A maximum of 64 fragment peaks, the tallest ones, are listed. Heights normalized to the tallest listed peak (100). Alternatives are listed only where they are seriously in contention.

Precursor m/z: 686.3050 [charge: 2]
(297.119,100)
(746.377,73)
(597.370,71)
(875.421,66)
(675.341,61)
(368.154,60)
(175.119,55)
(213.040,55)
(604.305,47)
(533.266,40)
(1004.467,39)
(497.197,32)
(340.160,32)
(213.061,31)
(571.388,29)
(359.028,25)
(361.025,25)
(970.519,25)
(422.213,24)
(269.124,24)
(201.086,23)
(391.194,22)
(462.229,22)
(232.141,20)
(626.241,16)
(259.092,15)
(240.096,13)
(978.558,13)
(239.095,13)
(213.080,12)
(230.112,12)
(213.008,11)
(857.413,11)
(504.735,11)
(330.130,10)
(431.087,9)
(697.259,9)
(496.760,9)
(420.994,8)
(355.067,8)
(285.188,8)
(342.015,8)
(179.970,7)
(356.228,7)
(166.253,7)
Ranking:
1. [Gln->pyro-Glu]-QAGGAEEAAAAASER	0.99
Mods: cyclisation to pyroglutamate on the N-terminus
Formula: C54H86N18O24
Theoretical neutral mass: 1370.6062 Da
Explained intensity: 63%
Cleavages seen: 11 of 14
Order not shown by the fragments: Q1-G3, S13-E14
Marked peaks: 175.119 = y1+ | 201.086 = int AE | 230.112 = int AAS | 240.096 = b3+ | 259.092 = int EE | 269.124 = a4+ | 297.119 = b4+ | 330.130 = int AEE | 340.160 = a5+ | 368.154 = b5+ | 391.194 = y3+ | 462.229 = y4+ | 497.197 = b6+ | 533.266 = y5+ | 604.305 = y6+ | 626.241 = b7+ | 675.341 = y7+ | 746.377 = y8+ | 857.413 = y9-H2O+ | 875.421 = y9+ | 1004.467 = y10+

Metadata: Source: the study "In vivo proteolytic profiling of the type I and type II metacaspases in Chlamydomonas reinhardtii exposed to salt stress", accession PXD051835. The sample is from Chlamydomonas reinhardtii. Experimental condition: material: cells; extract: N-terminal peptides enriched by strong cation exchange; mix: wild type (light label) and metacaspase mutant (heavy label). The sample was digested using trypsin. The instrument in this experiment was Q Exactive HF; ions were fragmented by HCD.